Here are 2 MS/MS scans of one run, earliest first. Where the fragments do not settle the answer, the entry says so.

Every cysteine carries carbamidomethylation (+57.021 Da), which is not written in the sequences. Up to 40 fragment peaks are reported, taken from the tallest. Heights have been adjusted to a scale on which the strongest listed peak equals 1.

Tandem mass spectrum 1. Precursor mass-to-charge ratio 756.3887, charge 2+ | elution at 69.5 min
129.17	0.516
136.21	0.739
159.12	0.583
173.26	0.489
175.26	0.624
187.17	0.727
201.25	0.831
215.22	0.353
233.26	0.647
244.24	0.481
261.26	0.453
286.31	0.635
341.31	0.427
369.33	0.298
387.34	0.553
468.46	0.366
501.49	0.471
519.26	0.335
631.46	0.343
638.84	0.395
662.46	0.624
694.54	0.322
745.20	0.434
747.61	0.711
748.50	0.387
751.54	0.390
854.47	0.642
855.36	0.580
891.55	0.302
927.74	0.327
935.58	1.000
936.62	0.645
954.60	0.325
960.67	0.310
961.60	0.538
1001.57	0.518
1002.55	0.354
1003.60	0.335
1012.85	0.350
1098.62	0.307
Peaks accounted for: y7 935.58, b2 201.25, immonium Y 136.21, prec-H2O^2 747.61, y7 13C 936.62, y5 662.46, y1 175.26, a2 173.26, y7^2 468.46, y8 1098.62, b6^2 369.33
ID: SLVNYCLPLNYR
Confidence in the match: medium
Measured neutral mass: 1510.763 Da

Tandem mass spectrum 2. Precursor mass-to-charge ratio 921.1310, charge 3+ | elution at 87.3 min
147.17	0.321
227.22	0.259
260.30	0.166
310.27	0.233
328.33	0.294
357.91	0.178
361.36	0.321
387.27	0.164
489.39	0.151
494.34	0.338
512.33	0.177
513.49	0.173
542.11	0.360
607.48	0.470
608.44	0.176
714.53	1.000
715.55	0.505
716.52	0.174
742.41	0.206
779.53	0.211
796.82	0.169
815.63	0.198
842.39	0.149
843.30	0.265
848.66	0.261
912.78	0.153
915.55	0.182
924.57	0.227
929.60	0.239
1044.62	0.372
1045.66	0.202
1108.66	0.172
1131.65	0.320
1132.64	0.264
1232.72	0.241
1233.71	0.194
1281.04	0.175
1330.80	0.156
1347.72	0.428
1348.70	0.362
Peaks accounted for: none made
ID: no peptide assigned
Measured neutral mass: 2760.371 Da

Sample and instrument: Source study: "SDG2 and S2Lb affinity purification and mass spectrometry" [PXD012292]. Sample from Arabidopsis thaliana. Sample conditions: material: seedlings; time: 10 days old. Protein cleavage by trypsin. Note that the instrument was Orbitrap Fusion. The fragment scans are low resolution (about ±0.5 m/z).